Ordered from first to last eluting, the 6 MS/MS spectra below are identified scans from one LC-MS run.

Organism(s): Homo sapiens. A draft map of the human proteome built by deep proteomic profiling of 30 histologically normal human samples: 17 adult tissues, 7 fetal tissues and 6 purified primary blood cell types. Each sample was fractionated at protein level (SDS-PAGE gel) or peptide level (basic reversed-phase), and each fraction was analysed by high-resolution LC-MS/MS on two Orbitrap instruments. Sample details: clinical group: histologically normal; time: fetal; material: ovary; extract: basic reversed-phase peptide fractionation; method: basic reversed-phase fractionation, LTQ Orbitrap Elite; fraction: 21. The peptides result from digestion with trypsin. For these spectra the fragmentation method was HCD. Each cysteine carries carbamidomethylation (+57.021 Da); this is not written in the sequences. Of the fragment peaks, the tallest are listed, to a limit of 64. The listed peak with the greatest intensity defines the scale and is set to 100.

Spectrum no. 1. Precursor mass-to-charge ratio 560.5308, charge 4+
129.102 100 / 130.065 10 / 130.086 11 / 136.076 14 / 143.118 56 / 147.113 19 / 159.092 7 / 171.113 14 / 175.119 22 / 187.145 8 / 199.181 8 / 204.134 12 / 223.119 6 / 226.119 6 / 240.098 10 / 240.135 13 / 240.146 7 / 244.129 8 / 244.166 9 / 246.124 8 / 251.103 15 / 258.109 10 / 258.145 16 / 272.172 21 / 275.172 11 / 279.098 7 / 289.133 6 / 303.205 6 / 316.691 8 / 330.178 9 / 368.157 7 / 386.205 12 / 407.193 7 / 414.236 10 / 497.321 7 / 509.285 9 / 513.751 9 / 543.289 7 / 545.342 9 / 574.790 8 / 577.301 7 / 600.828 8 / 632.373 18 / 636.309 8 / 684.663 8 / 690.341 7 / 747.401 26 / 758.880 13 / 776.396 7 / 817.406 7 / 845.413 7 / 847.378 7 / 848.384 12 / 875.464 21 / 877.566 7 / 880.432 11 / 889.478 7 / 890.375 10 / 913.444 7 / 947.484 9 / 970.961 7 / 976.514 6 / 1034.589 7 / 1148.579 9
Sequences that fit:
#1 AVKDYEQEKSWQDSERLK - high, 99%
Modified residues: none
Precursor error: +1.1 ppm
Backbone bonds with an ion: 10 of 17
Measured neutral mass: 2238.094 Da
Matched peaks: y1-H2O 129.102, y1-NH3 130.086, immonium Y 136.076, a2 143.118, y1 147.113, immonium W 159.092, b2 171.113, y5^2 316.691, int QEK 386.205, int KDY 407.193, b4 414.236, y4 545.342, y9^2 574.790, b5 577.301, y5 632.373, y16^3 690.341, y6 747.401, y12-NH3^2 758.880, y7 875.464, y14^2 913.444, y15^2 970.961, y9 1148.579

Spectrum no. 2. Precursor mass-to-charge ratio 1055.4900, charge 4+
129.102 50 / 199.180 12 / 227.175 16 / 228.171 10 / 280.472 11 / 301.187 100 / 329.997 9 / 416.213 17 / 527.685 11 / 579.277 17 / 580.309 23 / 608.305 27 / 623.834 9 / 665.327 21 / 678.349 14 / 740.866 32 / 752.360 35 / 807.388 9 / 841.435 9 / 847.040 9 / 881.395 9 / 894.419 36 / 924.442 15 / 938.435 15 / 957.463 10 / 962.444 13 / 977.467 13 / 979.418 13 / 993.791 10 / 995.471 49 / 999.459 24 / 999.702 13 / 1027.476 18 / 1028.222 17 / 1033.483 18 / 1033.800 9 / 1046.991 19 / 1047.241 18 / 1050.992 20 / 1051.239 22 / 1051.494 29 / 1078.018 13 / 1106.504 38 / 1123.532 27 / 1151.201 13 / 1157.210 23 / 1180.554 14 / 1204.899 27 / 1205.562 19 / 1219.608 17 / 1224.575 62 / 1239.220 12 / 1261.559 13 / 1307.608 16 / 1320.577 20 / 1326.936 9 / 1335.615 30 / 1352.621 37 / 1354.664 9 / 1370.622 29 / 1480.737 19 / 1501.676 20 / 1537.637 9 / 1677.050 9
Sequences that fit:
#1 ILEDHGSPAGEIDDEDKDKDETETVKQTQTSEVYDGPK - high, 99%
Modified residues: none
Precursor error: +1.4 ppm
Backbone bonds with an ion: 22 of 37
Measured neutral mass: 4217.931 Da
Matched peaks: y1-H2O 129.102, a2 199.180, b2 227.175, int VK 228.171, y3 301.187, y4 416.213, y5 579.277, a5 580.309, b5 608.305, b6 665.327, y6 678.349, y13^2 740.866, b7 752.360, y7 807.388, b23^3 847.040, y8 894.419, y25^3 962.444, b10 977.467, y9 995.471, prec-H2O^4 1050.992, prec-NH3^4 1051.239, prec-NH3^4 isotope 1051.494, y19^2 1078.018, b11 1106.504, y10 1123.532, b12 1219.608, y11 1224.575, b24^2 1320.577, y12-NH3 1335.615, y12 1352.621, y13 1480.737

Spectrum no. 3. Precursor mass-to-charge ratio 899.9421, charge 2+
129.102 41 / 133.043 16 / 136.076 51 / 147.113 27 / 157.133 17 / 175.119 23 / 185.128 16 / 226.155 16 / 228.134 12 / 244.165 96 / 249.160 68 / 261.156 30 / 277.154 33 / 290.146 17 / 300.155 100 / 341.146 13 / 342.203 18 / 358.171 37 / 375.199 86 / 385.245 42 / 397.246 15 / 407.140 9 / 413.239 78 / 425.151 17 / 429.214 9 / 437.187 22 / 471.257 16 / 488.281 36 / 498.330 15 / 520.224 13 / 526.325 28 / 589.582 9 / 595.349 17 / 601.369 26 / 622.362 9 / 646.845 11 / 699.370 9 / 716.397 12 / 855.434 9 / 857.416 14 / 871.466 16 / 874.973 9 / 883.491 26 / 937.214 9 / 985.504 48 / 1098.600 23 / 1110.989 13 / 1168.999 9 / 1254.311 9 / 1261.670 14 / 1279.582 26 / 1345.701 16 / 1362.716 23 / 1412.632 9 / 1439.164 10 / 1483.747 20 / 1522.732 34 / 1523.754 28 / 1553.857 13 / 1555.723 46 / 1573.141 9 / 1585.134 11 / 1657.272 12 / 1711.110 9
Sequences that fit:
#1 YICTYINVQERDPK - high, 99%
Modified residues: only the fixed ones
Precursor error: -1.3 ppm
Backbone bonds with an ion: 8 of 13
Measured neutral mass: 1797.870 Da
Matched peaks: y1-H2O 129.102, immonium C(cam) 133.043, immonium Y 136.076, y1 147.113, y2-H2O 226.155, y2 244.165, a2 249.160, b2 277.154, int CTY-H2O 407.140, int CTY 425.151, b3 437.187, b4-H2O 520.224, y7 871.466, y8 985.504, y9 1098.600, y10 1261.670, y11 1362.716, y12 1522.732, b12 1555.723

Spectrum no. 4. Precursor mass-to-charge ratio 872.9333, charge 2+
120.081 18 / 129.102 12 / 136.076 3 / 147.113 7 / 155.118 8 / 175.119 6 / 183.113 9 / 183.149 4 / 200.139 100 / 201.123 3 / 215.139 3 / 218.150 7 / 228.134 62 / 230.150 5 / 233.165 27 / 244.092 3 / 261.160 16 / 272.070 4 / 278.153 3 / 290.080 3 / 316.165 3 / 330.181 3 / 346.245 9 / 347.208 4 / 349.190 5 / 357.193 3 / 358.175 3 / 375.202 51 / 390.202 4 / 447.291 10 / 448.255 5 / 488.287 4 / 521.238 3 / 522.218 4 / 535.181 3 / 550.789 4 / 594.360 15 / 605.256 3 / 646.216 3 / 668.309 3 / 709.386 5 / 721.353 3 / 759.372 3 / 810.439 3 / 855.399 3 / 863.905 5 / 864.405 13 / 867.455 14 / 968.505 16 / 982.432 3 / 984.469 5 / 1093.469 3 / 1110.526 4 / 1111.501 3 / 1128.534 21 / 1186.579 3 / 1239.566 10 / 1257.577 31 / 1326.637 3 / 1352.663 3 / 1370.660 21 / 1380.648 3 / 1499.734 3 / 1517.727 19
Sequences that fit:
#1 NIFIECTGTDFTKAK - high, 99%
Modified residues: only the fixed ones
Precursor error: +1.1 ppm
Backbone bonds with an ion: 13 of 14
Measured neutral mass: 1743.852 Da
Matched peaks: immonium F 120.081, y1-H2O 129.102, y1 147.113, a2 200.139, y2-NH3 201.123, y2 218.150, b2 228.134, int TK 230.150, int IF-CO 233.165, int IF 261.160, int EC-H2O 272.070, int EC 290.080, y3 346.245, a3 347.208, b3-H2O 357.193, b3-NH3 358.175, b3 375.202, int FIE 390.202, y4 447.291, int FTKA 448.255, b4 488.287, y5 594.360, y6 709.386, y13^2 759.372, y7 810.439, y8 867.455, y9 968.505, y10-H2O 1110.526, y10-NH3 1111.501, y10 1128.534, y11-H2O 1239.566, y11 1257.577, y12 1370.660, y13 1517.727

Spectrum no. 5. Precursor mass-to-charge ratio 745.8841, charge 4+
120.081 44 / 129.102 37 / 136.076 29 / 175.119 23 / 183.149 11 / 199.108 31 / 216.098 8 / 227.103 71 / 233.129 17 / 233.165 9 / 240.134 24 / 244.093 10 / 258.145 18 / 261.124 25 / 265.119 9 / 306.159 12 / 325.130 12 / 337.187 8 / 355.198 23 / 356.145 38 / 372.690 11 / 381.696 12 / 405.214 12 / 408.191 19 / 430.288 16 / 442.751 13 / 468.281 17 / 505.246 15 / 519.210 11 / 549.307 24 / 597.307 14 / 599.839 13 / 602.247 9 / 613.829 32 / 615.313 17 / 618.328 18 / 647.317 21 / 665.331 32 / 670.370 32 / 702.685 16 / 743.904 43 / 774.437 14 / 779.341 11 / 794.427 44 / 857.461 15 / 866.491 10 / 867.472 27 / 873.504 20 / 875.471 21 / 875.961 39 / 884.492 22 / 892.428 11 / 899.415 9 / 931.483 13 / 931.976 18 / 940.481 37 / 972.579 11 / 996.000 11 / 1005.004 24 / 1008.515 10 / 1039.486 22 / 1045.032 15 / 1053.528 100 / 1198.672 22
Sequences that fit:
#1 EKPYFPIPEEYTFIQ[Deamidated]NVPLEDRVR - fairly high, 95%
Modified residues: deamidation on Q15
Precursor error: +1.8 ppm
Backbone bonds with an ion: 16 of 23
Measured neutral mass: 2979.507 Da
Matched peaks: immonium F 120.081, immonium Y 136.076, y1 175.119, int PE-CO 199.108, int Q[Deamidated]N-CO 216.098, int PE 227.103, int PY-CO 233.129, b2-H2O 240.134, int Q[Deamidated]N 244.093, b2 258.145, int PY 261.124, int YT 265.119, b3-H2O 337.187, b3 355.198, int PEE 356.145, b6-H2O^2 372.690, b6^2 381.696, int PYF 408.191, y3 430.288, y7^2 442.751, int PYFP 505.246, int PEEY 519.210, y9^2 549.307, y10^2 613.829, int PYFPI 618.328, b5-H2O 647.317, b5 665.331, y11^2 670.370, y17^3 702.685, y12^2 743.904, y13^2 794.427, b7-H2O 857.461, y7-H2O 866.491, y7-NH3 867.472, b7 875.471, y14^2 875.961, y7 884.492, y15-H2O^2 931.483, y15-NH3^2 931.976, y15^2 940.481, y16-H2O^2 996.000, y16^2 1005.004, y17^2 1053.528

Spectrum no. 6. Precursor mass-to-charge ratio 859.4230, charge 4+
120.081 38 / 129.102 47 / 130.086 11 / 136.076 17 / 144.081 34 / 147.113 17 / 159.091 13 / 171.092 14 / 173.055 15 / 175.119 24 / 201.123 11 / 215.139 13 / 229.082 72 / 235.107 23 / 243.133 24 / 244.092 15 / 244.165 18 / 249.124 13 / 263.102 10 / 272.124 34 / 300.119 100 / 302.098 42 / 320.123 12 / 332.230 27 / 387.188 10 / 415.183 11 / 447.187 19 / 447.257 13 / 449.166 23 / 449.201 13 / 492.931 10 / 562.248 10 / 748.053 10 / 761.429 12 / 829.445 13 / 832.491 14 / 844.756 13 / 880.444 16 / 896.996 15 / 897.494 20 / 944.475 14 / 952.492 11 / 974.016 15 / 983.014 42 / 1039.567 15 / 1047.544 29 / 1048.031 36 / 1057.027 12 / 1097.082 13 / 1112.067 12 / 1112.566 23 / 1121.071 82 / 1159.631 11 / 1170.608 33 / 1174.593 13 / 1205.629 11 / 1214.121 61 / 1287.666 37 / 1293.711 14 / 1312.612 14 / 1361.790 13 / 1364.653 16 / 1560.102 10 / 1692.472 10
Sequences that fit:
#1 [Acetyl]-ADAFGDELFSVFEGDSTTAAGTKKDKEKDKGK - fairly high, 90%
Modified residues: acetylation on the N-terminus
Precursor error: +3.0 ppm
Backbone bonds with an ion: 15 of 31
Measured neutral mass: 3433.663 Da
Matched peaks: immonium F 120.081, y1-H2O 129.102, y1-NH3 130.086, y1 147.113, int GD 173.055, int EL-CO 215.139, b2 229.082, int FS 235.107, int EL 243.133, a3 272.124, b3 300.119, int GDE 302.098, int FGD 320.123, y3 332.230, int GDEL 415.183, b4 447.187, y4 447.257, int FGDE 449.166, y7 832.491, y17^2 896.996, y17^2 isotope 897.494, y19-H2O^2 974.016, y19^2 983.014, y20^2 1047.544, y21-H2O^2 1112.067, y21-NH3^2 1112.566, y21^2 1121.071, y22^2 1170.608, y23-NH3^2 1205.629, y23^2 1214.121, y24^2 1287.666, y12 1361.790